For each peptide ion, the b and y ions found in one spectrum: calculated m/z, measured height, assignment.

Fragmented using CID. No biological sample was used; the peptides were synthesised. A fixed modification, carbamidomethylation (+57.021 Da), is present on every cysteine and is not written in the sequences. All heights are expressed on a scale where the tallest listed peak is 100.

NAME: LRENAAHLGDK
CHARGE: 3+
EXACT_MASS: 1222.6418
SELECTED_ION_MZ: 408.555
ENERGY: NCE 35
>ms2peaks
135.600,1 [b2^2]  147.113,12 [y1]  200.121,3 [b3^2]  257.143,2 [b4^2]
262.140,7 [y2]  270.192,7 [b2]  285.156,21 [y5^2]  292.661,6 [b5^2]
319.161,16 [y3]  328.180,5 [b6^2]  356.193,7 [y7^2]  396.709,96 [b7^2]
399.235,72 [b3]  413.214,2 [y8^2]  432.245,22 [y4]  453.251,15 [b8^2]
477.736,4 [y9^2]  481.762,15 [b9^2]  539.275,100 [b10^2]  569.304,26 [y5]
584.315,19 [b5]  640.341,4 [y6]  655.352,21 [b6]  792.411,2 [b7]

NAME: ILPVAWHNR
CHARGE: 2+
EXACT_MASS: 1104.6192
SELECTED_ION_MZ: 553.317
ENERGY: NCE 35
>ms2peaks
175.119,1 [y1]  227.175,4 [b2]  289.162,3 [y2]  324.228,1 [b3]
342.172,2 [y5^2]  409.240,1 [b7^2]  423.297,1 [b4]  426.221,4 [y3]
440.233,100 [y7^2]  466.261,1 [b8^2]  494.334,1 [b5]  496.775,5 [y8^2]
612.300,4 [y4]  680.413,1 [b6]  683.337,6 [y5]  782.406,2 [y6]
817.472,2 [b7]  879.458,16 [y7]  931.515,1 [b8]  992.542,1 [y8]

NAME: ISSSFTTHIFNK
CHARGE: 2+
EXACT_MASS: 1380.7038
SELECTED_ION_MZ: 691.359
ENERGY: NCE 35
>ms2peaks
201.123,2 [b2]  261.156,13 [y2]  288.155,1 [b3]  375.187,2 [b4]
380.211,1 [y6^2]  408.224,36 [y3]  430.735,3 [y7^2]  431.209,3 [b8^2]
504.269,10 [y8^2]  521.308,25 [y4]  522.256,8 [b5]  547.785,19 [y9^2]
561.285,1 [b10^2]  591.301,100 [y10^2]  618.306,1 [b11^2]  623.304,3 [b6]
634.817,82 [y11^2]  658.367,30 [y5]  724.351,1 [b7]  759.415,30 [y6]
860.462,60 [y7]  861.410,38 [b8]  974.494,46 [b9]  1007.531,32 [y8]
1094.563,18 [y9]  1121.563,33 [b10]  1181.595,25 [y10]  1235.605,20 [b11]
1268.627,6 [y11]

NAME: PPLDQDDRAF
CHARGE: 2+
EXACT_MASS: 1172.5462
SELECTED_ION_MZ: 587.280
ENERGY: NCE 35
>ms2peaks
166.086,1 [y1]  195.113,1 [b2]  237.123,2 [y2]  308.197,6 [b3]
312.143,1 [y5^2]  376.172,4 [y6^2]  393.224,32 [y3]  423.224,52 [b4]
433.686,3 [y7^2]  469.222,21 [b8^2]  504.741,40 [b9^2]  508.251,89 [y4]
538.754,100 [y9^2]  551.282,7 [b5]  623.278,11 [y5]  666.309,79 [b6]
751.337,45 [y6]  781.336,22 [b7]  866.364,34 [y7]  937.437,1 [b8]
979.448,17 [y8]  1008.474,2 [b9]  1076.501,22 [y9]

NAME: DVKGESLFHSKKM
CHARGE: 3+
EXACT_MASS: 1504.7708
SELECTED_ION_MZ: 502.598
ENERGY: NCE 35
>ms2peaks
150.058,2 [y1]  172.102,1 [b3^2]  215.103,4 [b2]  247.144,1 [y4^2]
265.134,1 [b5^2]  278.153,7 [y2]  315.673,15 [y5^2]  343.198,1 [b3]
365.193,1 [b7^2]  389.207,8 [y6^2]  400.219,2 [b4]  406.248,2 [y3]
438.727,1 [b8^2]  445.749,5 [y7^2]  489.265,23 [y8^2]  493.280,17 [y4]
529.262,4 [b5]  550.772,3 [b10^2]  553.787,3 [y9^2]  582.298,100 [y10^2]
614.820,13 [b11^2]  616.294,4 [b6]  630.339,18 [y5]  646.345,60 [y11^2]
678.867,28 [b12^2]  729.378,7 [b7]  777.408,4 [y6]  876.446,3 [b8]
890.492,1 [y7]  977.524,1 [y8]  1013.505,1 [b9]  1100.537,1 [b10]
1163.588,1 [y10]  1228.632,1 [b11]

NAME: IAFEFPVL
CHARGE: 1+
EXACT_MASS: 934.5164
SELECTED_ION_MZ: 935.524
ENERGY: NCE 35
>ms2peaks
328.223,6 [y3]  332.197,3 [b3]  461.239,4 [b4]  475.292,7 [y4]
604.334,4 [y5]  608.308,32 [b5]  705.361,10 [b6]  751.403,7 [y6]
804.429,100 [b7]  822.440,27 [y7]

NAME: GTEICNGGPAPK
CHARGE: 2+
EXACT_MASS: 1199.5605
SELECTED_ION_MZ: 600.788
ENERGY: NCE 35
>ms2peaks
244.166,43 [y2]  288.119,13 [b3]  315.203,3 [y3]  320.674,1 [y7^2]
400.690,3 [y8^2]  401.203,19 [b4]  412.255,16 [y4]  457.232,9 [y9^2]
469.277,14 [y5]  521.753,20 [y10^2]  526.298,16 [y6]  561.234,15 [b5]
572.277,18 [y11^2]  640.341,26 [y7]  675.277,5 [b6]  732.298,4 [b7]
789.320,6 [b8]  800.372,100 [y8]  886.372,1 [b9]  913.456,35 [y9]
957.409,50 [b10]  1042.499,6 [y10]  1054.462,5 [b11]

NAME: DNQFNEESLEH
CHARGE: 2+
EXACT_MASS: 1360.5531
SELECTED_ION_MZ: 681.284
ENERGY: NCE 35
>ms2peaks
230.077,8 [b2]  285.119,7 [y2]  358.136,22 [b3]  372.164,1 [y6^2]
398.203,19 [y3]  429.185,1 [y7^2]  485.235,56 [y4]  502.720,2 [y8^2]
505.204,35 [b4]  566.749,46 [y9^2]  614.278,53 [y5]  619.247,13 [b5]
623.770,12 [y10^2]  743.321,38 [y6]  748.290,15 [b6]  857.364,100 [y7]
877.332,13 [b7]  964.364,7 [b8]  1004.432,100 [y8]  1077.448,4 [b9]
1132.491,14 [y9]  1206.491,7 [b10]  1246.533,1 [y10]

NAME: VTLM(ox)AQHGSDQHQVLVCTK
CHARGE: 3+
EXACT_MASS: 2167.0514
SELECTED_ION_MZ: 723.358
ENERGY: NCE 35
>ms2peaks
248.160,10 [y2]  254.133,3 [y4^2]  314.207,2 [b3]  360.210,9 [y6^2]
399.202,7 [b7^2]  408.191,45 [y3]  424.239,6 [y7^2]  461.243,11 [b4]
471.229,9 [b9^2]  492.768,28 [y8^2]  507.260,46 [y4]  532.280,6 [b5]
556.798,30 [y9^2]  592.772,5 [b11^2]  614.311,7 [y10^2]  620.344,56 [y5]
657.827,36 [y11^2]  660.339,15 [b6]  661.301,73 [b12^2]  686.338,75 [y12^2]
719.412,5 [y6]  754.867,87 [y13^2]  774.865,41 [b14^2]  797.397,20 [b7]
818.897,25 [y14^2]  831.407,45 [b15^2]  847.471,56 [y7]  854.415,87 [y15^2]
854.419,87 [b8]  927.933,47 [y16^2]  941.451,3 [b9]  960.956,21 [b17^2]
984.475,90 [y17^2]  984.530,90 [y8]  1056.478,100 [b10]  1112.588,2 [y9]
1184.536,24 [b11]  1314.647,1 [y11]  1321.595,6 [b12]  1371.669,1 [y12]
1661.806,2 [b15]